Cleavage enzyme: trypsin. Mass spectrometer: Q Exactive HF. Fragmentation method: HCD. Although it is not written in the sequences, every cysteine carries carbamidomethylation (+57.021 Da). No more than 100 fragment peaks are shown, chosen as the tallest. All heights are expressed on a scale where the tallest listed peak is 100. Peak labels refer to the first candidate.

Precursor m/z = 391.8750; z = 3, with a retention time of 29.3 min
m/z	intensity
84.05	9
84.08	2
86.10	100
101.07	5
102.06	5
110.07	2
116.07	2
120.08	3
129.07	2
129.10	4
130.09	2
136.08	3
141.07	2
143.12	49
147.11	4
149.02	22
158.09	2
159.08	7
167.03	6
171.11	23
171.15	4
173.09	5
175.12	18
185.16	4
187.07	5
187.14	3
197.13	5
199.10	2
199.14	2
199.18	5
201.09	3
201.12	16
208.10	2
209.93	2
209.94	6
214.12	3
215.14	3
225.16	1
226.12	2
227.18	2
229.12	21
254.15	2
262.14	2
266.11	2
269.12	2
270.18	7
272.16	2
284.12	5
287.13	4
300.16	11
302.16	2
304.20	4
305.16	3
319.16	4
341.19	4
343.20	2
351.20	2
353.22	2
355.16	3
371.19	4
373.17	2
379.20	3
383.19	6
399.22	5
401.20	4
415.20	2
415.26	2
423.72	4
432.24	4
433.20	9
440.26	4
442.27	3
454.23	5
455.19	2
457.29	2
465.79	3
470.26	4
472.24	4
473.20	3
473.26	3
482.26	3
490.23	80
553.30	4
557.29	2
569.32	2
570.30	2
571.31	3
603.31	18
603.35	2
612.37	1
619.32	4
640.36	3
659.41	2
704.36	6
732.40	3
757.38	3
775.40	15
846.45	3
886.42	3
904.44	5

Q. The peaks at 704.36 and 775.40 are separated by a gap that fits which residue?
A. The difference is 71.04, which corresponds to alanine (A), residue mass 71.04.

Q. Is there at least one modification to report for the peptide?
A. No, there is none to report.

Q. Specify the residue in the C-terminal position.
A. R = arginine.

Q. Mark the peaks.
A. 84.05 imm E-H2O | 86.10 imm L/I | 102.06 imm E | 143.12 a(2) | 158.09 y(1)-NH3 | 159.08 GE-CO internal | 171.11 b(2) | 171.15 VV-CO internal | 173.09 AT internal | 175.12 y(1) | 187.07 GE internal | 187.14 TL-CO internal | 197.13 TL-H2O internal | 199.14 VV internal | 201.09 EA internal | 201.12 VE-CO internal | 208.10 y(3)-H2O 2+ | 215.14 TL internal | 229.12 VE internal | 254.15 TLG-H2O internal | 270.18 b(3) | 272.16 TLG internal | 287.13 y(2)-NH3 | 300.16 VEA internal | 302.16 y(5) 2+ | 343.20 ATLG internal | 379.20 y(7)-H2O 2+ | 399.22 b(4) | 401.20 VEAT internal | 415.20 y(3)-H2O | 433.20 y(3) | 442.27 a(5) | 470.26 b(5) | 473.20 y(4)-NH3 | 490.23 y(4) | 553.30 b(6)-H2O | 571.31 b(6) | 603.31 y(5) | 704.36 y(6) | 757.38 y(7)-H2O | 775.40 y(7) | 886.42 y(8)-H2O | 904.44 y(8)

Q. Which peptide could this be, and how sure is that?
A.
1) AVVEATLGEER (prob. 99%)

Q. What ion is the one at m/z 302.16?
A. That's y(5) 2+ at m/z 302.16, in other words the last 5 residues (LGEER), charge 2+.

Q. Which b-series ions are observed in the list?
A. b2, b3, b4, b5 and b6.

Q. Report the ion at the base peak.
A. The ion at m/z 86.10 is imm L/I, corresponding to the immonium ion of leucine or isoleucine.